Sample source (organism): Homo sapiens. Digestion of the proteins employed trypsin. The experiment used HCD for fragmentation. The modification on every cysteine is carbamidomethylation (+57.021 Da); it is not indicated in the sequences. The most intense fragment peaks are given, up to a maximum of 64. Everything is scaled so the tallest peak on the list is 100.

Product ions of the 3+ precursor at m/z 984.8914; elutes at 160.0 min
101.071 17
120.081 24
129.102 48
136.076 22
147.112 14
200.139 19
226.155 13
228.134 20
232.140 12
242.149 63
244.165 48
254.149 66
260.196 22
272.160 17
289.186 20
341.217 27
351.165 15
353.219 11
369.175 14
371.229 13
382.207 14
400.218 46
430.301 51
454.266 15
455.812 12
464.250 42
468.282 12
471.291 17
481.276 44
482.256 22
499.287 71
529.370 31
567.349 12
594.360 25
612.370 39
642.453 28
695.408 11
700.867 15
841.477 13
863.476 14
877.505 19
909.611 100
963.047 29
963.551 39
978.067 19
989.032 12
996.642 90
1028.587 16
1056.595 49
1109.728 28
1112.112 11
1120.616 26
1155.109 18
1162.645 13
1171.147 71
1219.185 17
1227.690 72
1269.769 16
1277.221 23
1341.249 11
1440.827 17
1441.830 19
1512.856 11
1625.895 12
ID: GTIQVITQGTSLKNAGNCLSPAVIVGLLK [firm]
Modified residues: only the fixed ones; Elemental formula: C129H226N36O40S; Theoretical neutral mass: 2951.6478 Da; Cleavages seen: 17 of 28; Protein's organism: Homo sapiens; Neutral mass: 2951.652 Da
Annotated peaks: y9 (909.61), y10 (996.64), y24^2 (1227.69), b5 (499.29), y23^2 (1171.15), b3-H2O (254.15), int IQ (242.15), y4 (430.30), y21^2 (1056.60), y1-H2O (129.10), a3 (244.17), b4 (400.22), b5-H2O (481.28), b6 (612.37), y5 (529.37), y6 (642.45), y11 (1109.73), int IQV (341.22), y22^2 (1120.62), b6-H2O (594.36), y25^2 (1277.22), b5-NH3 (482.26), y2 (260.20), int QV (228.13), y14+i (1441.83), int QV-CO (200.14), y17^2 (877.51), y24-NH3^2 (1219.19), b3 (272.16), a5 (471.29), y14 (1440.83), Q immonium (101.07), b4-H2O (382.21), y1 (147.11), b8 (841.48), y16 (1625.90), y26^2 (1341.25), b7-H2O (695.41), y22-NH3^2 (1112.11)